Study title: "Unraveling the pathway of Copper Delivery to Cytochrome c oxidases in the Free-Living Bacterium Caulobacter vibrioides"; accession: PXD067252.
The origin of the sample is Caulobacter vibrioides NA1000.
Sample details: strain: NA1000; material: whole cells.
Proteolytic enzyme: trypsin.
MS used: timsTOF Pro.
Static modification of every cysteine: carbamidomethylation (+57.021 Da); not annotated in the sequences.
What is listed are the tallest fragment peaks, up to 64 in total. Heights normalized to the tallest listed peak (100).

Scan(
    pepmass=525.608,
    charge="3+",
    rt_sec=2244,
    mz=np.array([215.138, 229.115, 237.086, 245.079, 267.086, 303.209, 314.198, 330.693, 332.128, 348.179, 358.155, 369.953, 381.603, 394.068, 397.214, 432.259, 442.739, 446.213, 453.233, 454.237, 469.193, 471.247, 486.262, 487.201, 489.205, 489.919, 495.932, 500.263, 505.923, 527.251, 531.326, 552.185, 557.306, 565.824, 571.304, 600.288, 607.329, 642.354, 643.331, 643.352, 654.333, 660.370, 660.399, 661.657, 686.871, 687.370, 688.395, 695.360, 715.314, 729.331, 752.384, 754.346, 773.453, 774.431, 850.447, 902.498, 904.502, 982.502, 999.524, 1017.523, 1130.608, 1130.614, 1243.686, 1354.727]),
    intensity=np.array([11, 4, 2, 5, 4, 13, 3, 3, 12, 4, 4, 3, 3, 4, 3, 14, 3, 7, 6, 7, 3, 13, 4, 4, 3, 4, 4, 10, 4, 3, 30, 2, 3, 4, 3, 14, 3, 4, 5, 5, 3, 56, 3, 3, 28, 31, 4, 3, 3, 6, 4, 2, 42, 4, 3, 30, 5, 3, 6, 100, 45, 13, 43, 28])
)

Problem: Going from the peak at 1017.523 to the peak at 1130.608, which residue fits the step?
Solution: Peak-to-peak difference 113.085; matches leucine or isoleucine (L/I), residue mass 113.084.

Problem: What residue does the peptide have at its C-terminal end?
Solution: R, arginine.

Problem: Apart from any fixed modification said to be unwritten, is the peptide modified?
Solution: No reportable modification.

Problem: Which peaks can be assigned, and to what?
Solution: int DE 245.079 | b3 332.128 | y3 432.259 | int EIID 471.247 | int DELE 487.201 | y8-H2O++ 500.263 | y4 531.326 | y5-H2O 642.354 | y5 660.370 | y11++ 686.871 | y11++ isotope 687.370 | y12++ 752.384 | y6 773.453 | y7 902.498 | y8 1017.523 | y9 1130.608 | y10 1243.686 | y11-H2O 1354.727

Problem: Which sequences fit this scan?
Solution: AMEIIDELEVEKR
Chance of being right: 0.99
Not ruled out: none close